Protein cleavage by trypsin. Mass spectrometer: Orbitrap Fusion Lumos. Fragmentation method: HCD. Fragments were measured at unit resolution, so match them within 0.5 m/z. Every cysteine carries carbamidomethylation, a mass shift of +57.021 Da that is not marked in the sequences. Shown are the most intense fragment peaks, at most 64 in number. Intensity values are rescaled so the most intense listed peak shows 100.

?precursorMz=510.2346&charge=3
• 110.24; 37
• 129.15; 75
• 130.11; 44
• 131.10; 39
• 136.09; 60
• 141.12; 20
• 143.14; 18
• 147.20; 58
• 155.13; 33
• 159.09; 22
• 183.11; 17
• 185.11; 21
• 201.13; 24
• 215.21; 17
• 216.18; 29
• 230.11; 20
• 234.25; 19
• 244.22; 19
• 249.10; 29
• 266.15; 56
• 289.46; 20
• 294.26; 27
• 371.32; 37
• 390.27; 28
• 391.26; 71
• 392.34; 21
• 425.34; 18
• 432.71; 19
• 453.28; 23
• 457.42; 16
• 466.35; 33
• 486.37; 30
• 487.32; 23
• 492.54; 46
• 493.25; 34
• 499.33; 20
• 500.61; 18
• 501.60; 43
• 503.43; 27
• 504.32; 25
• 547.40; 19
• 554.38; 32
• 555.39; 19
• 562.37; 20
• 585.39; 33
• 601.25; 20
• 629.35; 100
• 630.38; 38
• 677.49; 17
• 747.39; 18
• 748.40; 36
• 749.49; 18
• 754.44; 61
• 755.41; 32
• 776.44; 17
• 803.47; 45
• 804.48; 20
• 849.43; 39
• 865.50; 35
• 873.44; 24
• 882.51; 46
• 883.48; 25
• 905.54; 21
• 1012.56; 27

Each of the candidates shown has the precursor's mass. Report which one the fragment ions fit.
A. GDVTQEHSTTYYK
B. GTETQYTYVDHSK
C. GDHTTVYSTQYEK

B = GTETQYTYVDHSK. Counting the matched b and y ions gives 5 for A, 10 for B and 3 for C.

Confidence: 0.99
Marked peaks: 110.24 -> immonium H, 129.15 -> y1-H2O, 136.09 -> immonium Y, 141.12 -> b2-H2O, 147.20 -> y1, 159.09 -> b2, 216.18 -> y2-H2O, 234.25 -> y2, 371.32 -> y3, 391.26 -> b7++, 425.34 -> y7++, 486.37 -> y4, 499.33 -> b5-H2O, 585.39 -> y5, 748.40 -> y6, 749.49 -> y6 isotope, 849.43 -> y7, 1012.56 -> y8